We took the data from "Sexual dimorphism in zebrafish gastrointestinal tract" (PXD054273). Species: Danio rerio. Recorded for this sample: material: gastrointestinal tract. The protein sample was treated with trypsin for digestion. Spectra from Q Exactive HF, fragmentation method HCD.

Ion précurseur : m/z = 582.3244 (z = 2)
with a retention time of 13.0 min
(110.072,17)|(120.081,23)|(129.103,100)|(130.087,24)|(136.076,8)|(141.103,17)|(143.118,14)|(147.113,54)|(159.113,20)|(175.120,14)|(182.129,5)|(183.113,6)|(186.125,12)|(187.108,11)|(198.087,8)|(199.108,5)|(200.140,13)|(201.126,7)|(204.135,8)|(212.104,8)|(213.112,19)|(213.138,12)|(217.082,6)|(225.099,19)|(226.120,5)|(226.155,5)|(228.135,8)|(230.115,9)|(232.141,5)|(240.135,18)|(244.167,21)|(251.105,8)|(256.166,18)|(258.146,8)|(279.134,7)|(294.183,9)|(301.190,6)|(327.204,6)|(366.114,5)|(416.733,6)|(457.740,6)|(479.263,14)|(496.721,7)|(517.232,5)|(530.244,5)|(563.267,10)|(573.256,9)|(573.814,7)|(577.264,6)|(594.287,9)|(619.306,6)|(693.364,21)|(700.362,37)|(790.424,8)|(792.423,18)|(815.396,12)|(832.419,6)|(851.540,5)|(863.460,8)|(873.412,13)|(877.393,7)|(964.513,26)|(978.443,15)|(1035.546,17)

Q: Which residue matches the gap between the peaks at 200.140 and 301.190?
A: The residue mass of threonine (T) is 101.048, which matches the gap of 101.050.

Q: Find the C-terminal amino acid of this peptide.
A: K, that is, lysine.

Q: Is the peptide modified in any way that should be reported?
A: The answer is no.

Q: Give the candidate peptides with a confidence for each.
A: KATAVVDGQFK - secure, 99%

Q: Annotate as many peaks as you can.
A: imm F (120.081) | y1-H2O+ (129.103) | y1-NH3+ (130.087) | y1+ (147.113) | b2-H2O+ (182.129) | b2-NH3+ (183.113) | b2+ (200.140) | y2+ (294.183) | b3+ (301.190) | y4+ (479.263) | prec-NH3++ (573.814) | y5-NH3+ (577.264) | y5+ (594.287) | y6+ (693.364) | y7+ (792.423) | y8+ (863.460) | y9+ (964.513) | y10+ (1035.546)